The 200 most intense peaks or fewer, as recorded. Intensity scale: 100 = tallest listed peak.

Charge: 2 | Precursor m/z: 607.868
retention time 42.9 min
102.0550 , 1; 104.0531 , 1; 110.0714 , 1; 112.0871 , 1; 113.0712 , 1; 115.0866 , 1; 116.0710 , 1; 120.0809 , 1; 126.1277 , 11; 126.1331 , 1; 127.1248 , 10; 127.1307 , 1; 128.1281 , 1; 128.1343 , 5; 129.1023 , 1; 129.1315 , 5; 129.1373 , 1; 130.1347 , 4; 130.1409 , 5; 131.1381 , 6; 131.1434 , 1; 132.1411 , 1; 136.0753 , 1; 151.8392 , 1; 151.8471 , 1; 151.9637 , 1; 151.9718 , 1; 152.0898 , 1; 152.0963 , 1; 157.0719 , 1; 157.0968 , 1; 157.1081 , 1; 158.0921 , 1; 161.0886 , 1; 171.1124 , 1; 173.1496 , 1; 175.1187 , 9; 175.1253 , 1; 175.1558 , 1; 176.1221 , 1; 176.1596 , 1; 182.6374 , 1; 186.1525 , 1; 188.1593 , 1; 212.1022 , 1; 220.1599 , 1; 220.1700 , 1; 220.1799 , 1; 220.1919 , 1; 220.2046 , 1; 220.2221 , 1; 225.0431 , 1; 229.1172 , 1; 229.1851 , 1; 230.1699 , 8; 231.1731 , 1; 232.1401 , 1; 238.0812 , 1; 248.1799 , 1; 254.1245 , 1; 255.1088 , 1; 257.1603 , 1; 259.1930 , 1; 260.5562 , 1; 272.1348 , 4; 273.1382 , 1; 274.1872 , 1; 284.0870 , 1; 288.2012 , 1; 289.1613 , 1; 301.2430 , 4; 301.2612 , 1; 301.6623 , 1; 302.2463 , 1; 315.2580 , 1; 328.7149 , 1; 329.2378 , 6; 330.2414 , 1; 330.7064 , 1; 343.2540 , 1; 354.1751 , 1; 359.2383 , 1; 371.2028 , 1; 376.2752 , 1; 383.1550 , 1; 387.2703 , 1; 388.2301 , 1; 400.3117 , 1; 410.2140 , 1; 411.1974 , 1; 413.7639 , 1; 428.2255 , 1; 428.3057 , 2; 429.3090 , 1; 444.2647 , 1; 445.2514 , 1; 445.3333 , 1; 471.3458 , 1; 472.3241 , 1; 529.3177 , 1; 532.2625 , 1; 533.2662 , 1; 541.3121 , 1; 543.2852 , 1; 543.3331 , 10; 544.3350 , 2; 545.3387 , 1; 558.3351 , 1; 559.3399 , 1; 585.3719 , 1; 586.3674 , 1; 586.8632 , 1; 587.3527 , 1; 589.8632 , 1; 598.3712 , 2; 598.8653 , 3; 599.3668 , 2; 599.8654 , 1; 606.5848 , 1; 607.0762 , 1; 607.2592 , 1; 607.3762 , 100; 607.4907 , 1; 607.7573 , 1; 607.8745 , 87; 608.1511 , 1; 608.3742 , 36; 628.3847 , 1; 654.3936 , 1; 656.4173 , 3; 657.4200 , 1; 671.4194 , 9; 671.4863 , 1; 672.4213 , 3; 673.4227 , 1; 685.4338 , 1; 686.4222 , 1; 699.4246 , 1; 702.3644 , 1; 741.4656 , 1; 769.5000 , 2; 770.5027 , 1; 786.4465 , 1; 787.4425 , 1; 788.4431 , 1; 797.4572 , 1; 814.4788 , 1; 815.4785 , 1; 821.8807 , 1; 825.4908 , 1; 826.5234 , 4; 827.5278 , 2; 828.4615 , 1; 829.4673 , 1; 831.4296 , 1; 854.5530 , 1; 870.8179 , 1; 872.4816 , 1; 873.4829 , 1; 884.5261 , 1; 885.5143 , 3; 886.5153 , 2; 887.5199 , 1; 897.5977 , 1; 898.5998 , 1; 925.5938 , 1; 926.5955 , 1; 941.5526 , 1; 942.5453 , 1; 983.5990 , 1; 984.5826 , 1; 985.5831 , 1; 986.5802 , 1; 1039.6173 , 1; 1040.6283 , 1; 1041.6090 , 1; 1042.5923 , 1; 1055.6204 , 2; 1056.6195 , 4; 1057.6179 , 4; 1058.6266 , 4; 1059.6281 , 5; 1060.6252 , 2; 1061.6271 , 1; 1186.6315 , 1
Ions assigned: imm. E = 102.0550 | imm. R-NH3 = 112.0871 | reporter = 126.1277 | reporter = 126.1331 | reporter = 127.1248 | reporter = 127.1307 | reporter = 128.1281 | reporter = 128.1343 | reporter = 129.1315 | reporter = 129.1373 | reporter = 130.1347 | reporter = 130.1409 | reporter = 131.1381 | reporter = 131.1434 | reporter isotope = 132.1411 | y1-H2O+ = 157.1081 | y1-NH3+ = 158.0921 | y1+ = 175.1187 | y1+ isotope = 176.1221 | intact tag = 230.1699 | intact tag isotope = 231.1731 | y2-NH3+ = 257.1603 | y2+ = 274.1872 | a1+ = 315.2580 | b1+ = 343.2540 | y3+ = 387.2703 | y8-NH3++ = 428.2255 | b3+ = 529.3177 | y5+ = 587.3527 | parent-H2O++ = 598.8653 | parent-H2O++ isotope = 599.3668 | parent-H2O++ 2nd isotope = 599.8654 | b4+ = 628.3847 | y6+ = 686.4222 | b5+ = 699.4246 | y7-H2O+ = 797.4572 | b6+ = 828.4615 | b6+ isotope = 829.4673 | y8+ = 872.4816 | y8+ isotope = 873.4829 | b7+ = 941.5526 | b8+ = 1040.6283
Proposed sequence: (+229.16)-LGEVAELVR, 0.99
Modified residues: a TMT 6/10/11-plex tag on the N-terminus
Molecular formula: C51[13C]4H96N13[15N]O16
Theoretical neutral mass: 1213.7233 Da
Explained intensity: 19%
Bond coverage: 7 of 8
Species: Oceanidesulfovibrio marinus
Measured neutral mass: 1213.721 Da
Stretches of unproven order: G2-E3

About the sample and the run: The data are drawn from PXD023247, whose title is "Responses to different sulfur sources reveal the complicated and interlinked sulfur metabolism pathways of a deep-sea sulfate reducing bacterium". Taxonomy: Oceanidesulfovibrio marinus. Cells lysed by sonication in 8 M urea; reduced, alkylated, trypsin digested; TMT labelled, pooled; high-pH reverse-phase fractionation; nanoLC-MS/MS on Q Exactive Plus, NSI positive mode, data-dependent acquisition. Recorded for this sample: run type: fraction series; strain: CS1; material: cells. The digest was prepared with trypsin. MS/MS on Q Exactive Plus, fragmentation by HCD.